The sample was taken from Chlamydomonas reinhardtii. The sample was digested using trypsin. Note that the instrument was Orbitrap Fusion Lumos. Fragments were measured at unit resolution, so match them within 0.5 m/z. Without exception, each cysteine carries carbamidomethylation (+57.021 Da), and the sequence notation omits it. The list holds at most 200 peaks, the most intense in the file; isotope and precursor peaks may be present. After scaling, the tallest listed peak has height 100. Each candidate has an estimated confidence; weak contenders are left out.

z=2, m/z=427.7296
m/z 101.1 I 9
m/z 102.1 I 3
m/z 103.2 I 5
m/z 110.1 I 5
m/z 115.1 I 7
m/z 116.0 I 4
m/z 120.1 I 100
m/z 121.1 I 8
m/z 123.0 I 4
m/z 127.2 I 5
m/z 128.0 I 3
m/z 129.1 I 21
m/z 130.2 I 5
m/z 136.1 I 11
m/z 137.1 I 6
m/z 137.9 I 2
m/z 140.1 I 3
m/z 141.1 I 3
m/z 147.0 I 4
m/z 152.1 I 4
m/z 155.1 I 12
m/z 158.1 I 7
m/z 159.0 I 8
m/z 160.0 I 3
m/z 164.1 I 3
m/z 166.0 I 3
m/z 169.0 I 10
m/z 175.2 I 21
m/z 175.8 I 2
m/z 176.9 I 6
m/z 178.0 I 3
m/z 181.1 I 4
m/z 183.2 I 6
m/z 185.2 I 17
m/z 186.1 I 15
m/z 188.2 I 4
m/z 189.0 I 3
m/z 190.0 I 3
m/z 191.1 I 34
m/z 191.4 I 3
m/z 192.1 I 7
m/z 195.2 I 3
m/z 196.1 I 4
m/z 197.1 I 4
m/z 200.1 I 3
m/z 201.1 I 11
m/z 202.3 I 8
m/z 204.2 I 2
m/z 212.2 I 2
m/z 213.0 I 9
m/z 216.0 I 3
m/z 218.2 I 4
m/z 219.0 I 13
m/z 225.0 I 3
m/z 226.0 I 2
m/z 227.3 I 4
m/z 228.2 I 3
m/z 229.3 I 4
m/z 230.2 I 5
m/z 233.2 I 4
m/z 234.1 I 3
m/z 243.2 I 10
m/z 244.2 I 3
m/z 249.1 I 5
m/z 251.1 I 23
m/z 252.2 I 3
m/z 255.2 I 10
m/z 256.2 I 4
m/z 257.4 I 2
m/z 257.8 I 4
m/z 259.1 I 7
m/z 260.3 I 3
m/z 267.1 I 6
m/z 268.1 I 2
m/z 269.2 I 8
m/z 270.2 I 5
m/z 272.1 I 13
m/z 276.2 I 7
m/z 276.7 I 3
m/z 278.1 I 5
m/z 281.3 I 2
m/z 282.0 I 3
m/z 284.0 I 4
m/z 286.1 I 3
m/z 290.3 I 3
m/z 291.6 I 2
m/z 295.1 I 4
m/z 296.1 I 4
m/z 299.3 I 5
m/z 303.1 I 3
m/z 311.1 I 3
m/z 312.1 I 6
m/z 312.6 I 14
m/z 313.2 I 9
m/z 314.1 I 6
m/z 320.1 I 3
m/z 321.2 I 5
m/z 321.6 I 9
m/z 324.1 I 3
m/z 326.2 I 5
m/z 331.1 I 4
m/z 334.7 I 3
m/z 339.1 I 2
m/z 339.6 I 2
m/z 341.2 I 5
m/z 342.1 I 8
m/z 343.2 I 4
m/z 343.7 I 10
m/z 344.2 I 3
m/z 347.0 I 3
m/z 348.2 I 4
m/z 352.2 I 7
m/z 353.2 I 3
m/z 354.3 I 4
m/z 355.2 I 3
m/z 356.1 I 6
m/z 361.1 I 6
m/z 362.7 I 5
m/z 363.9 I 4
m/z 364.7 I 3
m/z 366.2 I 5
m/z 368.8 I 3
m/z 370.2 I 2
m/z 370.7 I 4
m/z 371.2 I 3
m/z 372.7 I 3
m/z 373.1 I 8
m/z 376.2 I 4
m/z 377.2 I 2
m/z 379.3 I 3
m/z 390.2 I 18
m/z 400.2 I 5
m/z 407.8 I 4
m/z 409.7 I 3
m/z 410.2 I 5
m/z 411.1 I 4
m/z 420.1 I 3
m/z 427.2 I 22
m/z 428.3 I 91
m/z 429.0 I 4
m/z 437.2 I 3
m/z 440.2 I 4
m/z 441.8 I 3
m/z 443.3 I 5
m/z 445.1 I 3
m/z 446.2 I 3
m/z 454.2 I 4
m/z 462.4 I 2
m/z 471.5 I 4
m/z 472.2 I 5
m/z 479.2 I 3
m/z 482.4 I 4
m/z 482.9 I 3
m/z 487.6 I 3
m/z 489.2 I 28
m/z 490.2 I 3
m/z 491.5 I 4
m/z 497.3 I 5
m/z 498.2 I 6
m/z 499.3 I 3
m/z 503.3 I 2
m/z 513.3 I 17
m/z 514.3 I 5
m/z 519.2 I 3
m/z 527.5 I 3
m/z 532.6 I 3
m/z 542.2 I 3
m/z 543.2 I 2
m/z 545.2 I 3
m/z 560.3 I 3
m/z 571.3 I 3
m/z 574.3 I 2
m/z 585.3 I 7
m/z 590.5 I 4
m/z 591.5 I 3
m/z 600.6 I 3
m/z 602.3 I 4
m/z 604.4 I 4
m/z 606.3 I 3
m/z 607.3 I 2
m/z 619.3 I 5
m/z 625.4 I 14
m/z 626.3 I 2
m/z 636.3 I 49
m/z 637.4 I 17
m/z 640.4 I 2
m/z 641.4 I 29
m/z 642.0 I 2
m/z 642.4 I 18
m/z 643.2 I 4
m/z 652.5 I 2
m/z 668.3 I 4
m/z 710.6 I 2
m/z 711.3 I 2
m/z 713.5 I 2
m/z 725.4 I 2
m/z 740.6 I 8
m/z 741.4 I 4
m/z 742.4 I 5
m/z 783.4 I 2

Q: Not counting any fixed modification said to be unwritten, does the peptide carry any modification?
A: Negative.

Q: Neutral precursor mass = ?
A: Evaluating 2 × (m/z − 1.00728) gives 853.445 Da.

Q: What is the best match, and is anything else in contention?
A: {"AFFVNTR": "95%"}

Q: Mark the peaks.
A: 175.2: y1, 276.2: y2, 390.2: y3, 489.2: y4, 636.3: y5, 783.4: y6, 219.0: b2, 366.2: b3, 201.1: b2-H2O, 348.2: b3-H2O, 191.1: a2, 120.1: imm. F, 490.2: y4 iso1, 637.4: y5 iso1

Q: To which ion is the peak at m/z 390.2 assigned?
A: m/z 390.2 is identified as y3, representing the last 3 residues (NTR), charge 1+.